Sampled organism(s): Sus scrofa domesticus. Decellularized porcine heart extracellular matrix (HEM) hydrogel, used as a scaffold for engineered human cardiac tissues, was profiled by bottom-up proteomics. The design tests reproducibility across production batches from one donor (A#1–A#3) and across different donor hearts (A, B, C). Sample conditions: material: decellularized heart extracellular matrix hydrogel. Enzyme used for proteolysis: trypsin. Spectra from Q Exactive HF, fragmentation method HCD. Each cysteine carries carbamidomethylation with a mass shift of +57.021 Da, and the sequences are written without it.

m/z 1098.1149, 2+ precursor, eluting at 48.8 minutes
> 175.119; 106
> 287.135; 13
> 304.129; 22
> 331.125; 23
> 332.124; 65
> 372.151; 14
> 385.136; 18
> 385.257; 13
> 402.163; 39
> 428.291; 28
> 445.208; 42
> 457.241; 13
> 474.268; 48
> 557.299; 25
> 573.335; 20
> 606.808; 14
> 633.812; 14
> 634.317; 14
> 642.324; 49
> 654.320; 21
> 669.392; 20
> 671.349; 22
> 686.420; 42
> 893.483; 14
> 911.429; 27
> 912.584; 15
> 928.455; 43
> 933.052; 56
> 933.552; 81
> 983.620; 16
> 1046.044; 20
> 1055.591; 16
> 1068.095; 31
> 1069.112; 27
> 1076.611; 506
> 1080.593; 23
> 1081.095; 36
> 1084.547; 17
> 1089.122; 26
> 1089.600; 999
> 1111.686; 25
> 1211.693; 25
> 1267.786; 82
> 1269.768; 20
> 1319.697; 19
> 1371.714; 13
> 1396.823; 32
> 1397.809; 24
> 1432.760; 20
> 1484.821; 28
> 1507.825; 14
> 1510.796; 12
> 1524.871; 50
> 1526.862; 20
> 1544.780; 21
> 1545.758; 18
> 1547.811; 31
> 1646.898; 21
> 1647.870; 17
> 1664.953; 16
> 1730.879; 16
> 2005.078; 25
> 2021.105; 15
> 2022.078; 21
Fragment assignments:
175.119: y_1
287.135: y_2-NH3
331.125: b_3
402.163: b_4
457.241: y_4-NH3
474.268: y_4
573.335: y_5
606.808: b_11²⁺
633.812: b_12-NH3²⁺
634.317: b_12-NH3²⁺ isotope
642.324: b_12²⁺
654.320: b_6-NH3
669.392: y_6-NH3
671.349: b_6
686.420: y_6
911.429: b_8-NH3
912.584: y_8
928.455: b_8
933.052: y_17²⁺
933.552: y_17²⁺ isotope
983.620: y_9
1084.547: b_10
1089.122: precursor-H2O²⁺
1089.600: precursor-NH3²⁺
1111.686: y_10
1267.786: y_12
1396.823: y_13
1507.825: y_14-NH3
1524.871: y_14
2021.105: b_19
Likeliest peptide: (carb)-ASEALRQEGVQALILVGLER (confidence 0.85)
Calculated monoisotopic mass: 2194.2070 Da
Share of listed intensity explained: 61%
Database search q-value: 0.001
Observed mass: 2194.215 Da
Residues the ladder does not order: A1-E3, L5-R6, G9-V10, G17-E19